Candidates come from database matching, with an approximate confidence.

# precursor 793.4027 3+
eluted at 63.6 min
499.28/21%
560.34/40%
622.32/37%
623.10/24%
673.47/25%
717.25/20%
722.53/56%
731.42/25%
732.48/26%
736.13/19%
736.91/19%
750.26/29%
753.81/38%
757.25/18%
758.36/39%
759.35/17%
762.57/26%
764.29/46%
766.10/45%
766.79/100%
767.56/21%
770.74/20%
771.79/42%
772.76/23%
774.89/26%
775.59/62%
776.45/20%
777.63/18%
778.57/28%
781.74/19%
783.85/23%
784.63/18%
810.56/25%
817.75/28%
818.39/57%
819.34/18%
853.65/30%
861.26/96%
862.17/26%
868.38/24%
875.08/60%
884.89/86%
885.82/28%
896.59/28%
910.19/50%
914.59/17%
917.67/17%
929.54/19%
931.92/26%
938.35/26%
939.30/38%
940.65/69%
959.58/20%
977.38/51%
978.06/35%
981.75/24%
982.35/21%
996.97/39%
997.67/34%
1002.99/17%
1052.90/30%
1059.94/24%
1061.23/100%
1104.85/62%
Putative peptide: [+57.0215]-ISQLMEAEQRMSMLIGELNK
Certainty: medium
Precursor neutral mass: 2377.186 Da
Assigned peaks:
560.34,y5+
673.47,y6+
917.67,y8+
774.89,y13++
810.56,y14++
875.08,y15++
940.65,y16++
996.97,y17++
1061.23,y18++
1104.85,y19++
499.28,b4+
959.58,b8+
622.32,b10++
853.65,b14++
910.19,b15++
1002.99,b17++
731.42,b12++ or a6+

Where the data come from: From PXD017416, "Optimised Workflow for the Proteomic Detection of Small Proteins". Species: Bacillus subtilis subsp. subtilis str. 168. The sample: strain: 168 trp+; material: cells (intracellular proteins); extract: Lys-C digest; method: LTQ Orbitrap Elite, CID. Precursors were fragmented using CID. The fragment scans are low resolution (about ±0.5 m/z).